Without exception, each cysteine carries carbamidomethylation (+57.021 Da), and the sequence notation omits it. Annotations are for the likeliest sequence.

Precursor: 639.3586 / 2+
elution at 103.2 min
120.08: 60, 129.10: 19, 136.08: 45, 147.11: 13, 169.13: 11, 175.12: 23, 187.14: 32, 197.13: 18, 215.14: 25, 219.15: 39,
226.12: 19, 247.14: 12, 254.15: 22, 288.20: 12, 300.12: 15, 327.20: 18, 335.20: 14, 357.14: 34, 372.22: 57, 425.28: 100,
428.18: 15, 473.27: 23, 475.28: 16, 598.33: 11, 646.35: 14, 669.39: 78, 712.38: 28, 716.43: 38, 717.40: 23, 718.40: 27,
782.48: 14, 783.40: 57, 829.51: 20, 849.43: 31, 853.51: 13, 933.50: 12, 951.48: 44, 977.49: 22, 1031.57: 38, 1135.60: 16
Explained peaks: Imm-F 120.08, a2 219.15, y10 1031.57, y7 716.43, y8 829.51, y1-H2O 129.10, y4 475.28, y1 147.11, b2 247.14
Best match: VFSDIGAIQSLK - high
Calculated mass: 1276.7027 Da | Error: -0.0 ppm | Share of listed intensity explained: 23% | Bonds covered: 5 of 11 | Protein match: NAD(+) hydrolase SARM1 (SARM1, Q6SZW1) | Position in protein: 364-375

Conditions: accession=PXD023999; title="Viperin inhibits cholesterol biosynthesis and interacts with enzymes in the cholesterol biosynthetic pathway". The sample was obtained from Homo sapiens. Sample details: strain: HEK293T; material: cells; genotype: 3x-FLAG-viperin overexpression; treatment: anti-FLAG pull-down; extract: anti-FLAG immunoprecipitation. The sample was digested using trypsin. The instrument was Orbitrap Fusion, and the fragmentation method was HCD.